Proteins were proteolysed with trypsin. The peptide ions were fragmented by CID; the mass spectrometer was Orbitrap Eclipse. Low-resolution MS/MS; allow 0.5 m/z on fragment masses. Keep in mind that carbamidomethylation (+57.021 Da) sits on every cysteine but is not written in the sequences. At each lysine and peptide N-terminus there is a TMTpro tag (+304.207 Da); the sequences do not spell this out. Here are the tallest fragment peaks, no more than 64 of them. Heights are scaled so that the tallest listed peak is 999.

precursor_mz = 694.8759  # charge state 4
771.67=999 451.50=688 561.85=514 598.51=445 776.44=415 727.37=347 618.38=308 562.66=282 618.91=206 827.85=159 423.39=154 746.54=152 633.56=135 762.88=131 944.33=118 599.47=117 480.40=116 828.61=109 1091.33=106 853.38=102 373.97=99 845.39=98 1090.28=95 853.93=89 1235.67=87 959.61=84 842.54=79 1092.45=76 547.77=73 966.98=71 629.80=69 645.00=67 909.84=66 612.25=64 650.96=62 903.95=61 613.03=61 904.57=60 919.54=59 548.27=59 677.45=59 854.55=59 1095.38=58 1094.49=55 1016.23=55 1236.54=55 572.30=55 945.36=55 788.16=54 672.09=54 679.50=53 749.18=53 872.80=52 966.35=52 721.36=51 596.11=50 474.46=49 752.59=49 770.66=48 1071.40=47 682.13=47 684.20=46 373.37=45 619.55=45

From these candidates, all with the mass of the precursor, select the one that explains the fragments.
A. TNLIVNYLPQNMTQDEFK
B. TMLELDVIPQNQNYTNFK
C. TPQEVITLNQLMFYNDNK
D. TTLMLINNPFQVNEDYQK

(A)
b and y ion matches: 15 for A, 3 for B, 4 for C and 2 for D.

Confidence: 0.99
Matched peaks: 451.50 [y1] | 598.51 [y2] | 727.37 [y3] | 842.54 [y4] | 771.67 [y10++] | 827.85 [y11++] | 1016.23 [y14++] | 633.56 [b3] | 746.54 [b4] | 373.97 [b4++] | 423.39 [b5++] | 959.61 [b6] | 480.40 [b6++] | 561.85 [b7++] | 1235.67 [b8] | 618.38 [b8++] | 788.16 [b11++] | 853.38 [b12++] | 1090.28 [b16++] | 599.47 [y2 13C] | 1236.54 [b8 13C]